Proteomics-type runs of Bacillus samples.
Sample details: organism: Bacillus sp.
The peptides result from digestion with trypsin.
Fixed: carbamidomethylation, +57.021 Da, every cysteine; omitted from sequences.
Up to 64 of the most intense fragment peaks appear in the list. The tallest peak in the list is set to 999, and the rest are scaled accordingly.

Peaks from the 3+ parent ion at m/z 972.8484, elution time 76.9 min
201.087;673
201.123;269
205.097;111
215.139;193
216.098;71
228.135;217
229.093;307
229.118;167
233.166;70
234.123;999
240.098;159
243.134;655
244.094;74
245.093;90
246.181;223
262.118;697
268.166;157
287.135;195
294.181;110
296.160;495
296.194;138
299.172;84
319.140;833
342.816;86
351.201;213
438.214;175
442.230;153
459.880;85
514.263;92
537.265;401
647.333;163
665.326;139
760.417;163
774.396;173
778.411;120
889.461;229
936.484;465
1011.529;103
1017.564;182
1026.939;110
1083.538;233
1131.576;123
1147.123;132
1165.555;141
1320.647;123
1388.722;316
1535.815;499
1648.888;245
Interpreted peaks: {"246.181": "y2", "647.333": "y6", "760.417": "y7", "889.461": "y8", "1017.564": "y9", "1388.722": "y13", "1535.815": "y14", "1648.888": "y15", "201.087": "b2", "296.160": "b3-H2O", "287.135": "SQA internal", "299.172": "AIN internal", "442.230": "ALEQ internal"}
Interpretation: EALEQAINISQALFSGNIKELSAQDVK
Certainty: fairly high
Elemental formula: C127H210N34O44
Calculated mass: 2915.5240 Da
Matched intensity: 31%
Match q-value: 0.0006